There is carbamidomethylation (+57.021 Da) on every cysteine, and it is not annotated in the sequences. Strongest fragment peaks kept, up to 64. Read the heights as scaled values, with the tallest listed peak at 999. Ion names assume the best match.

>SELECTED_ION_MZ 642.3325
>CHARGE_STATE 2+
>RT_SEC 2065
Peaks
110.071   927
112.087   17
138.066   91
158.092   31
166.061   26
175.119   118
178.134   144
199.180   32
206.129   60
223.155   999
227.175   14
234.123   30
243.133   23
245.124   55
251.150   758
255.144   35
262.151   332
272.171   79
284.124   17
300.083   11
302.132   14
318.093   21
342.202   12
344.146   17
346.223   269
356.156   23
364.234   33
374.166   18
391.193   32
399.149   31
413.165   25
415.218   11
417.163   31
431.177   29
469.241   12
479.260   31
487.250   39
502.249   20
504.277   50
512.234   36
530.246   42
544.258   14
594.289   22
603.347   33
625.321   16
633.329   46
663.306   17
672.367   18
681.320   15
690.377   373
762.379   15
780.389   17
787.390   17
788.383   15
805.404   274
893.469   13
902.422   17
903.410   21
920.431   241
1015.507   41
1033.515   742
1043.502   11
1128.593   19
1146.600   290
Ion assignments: y1 = 175.119 | y2 = 262.151 | y3 = 391.193 | y4 = 504.277 | y5 = 603.347 | y6 = 690.377 | y7 = 805.404 | y8 = 920.431 | y9 = 1033.515 | y10 = 1146.600 | b2 = 251.150 | b3 = 364.234 | b4 = 479.260 | b5 = 594.289 | b6 = 681.320 | b7 = 780.389 | b8 = 893.469 | y1-NH3 = 158.092 | y2-NH3 = 245.124 | y3-NH3 = 374.166 | y4-NH3 = 487.250 | y6-H2O = 672.367 | y7-H2O = 787.390 | y7-NH3 = 788.383 | y8-H2O = 902.422 | y8-NH3 = 903.410 | y9-H2O = 1015.507 | y10-H2O = 1128.593 | b3-H2O = 346.223 | b6-H2O = 663.306 | b7-H2O = 762.379 | a2 = 223.155 | prec-H2O++ = 633.329 | int. LL-CO = 199.180 | int. LL = 227.175 | int. LE = 243.133 | int. DSV-H2O = 284.124 | int. DDS-H2O = 300.083 | int. DSV = 302.132 | int. DDS = 318.093 | int. LLD = 342.202 | int. LDD = 344.146 | int. DSVL = 415.218 | int. DDSV = 417.163 | int. LDDS = 431.177 | H immonium = 110.071 | R-NH3 immonium = 112.087
Leading candidate: HLLDDSVLESR (confidence 0.99)
Chemical formula: C54H90N16O20
Intensity explained: 90%
Neutral mass: 1282.650 Da

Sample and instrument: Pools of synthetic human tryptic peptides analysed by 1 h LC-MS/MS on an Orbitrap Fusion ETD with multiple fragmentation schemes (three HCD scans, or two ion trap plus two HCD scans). The sample: run type: standard. Note that fragmentation was by HCD. Origin: chemical peptide synthesis.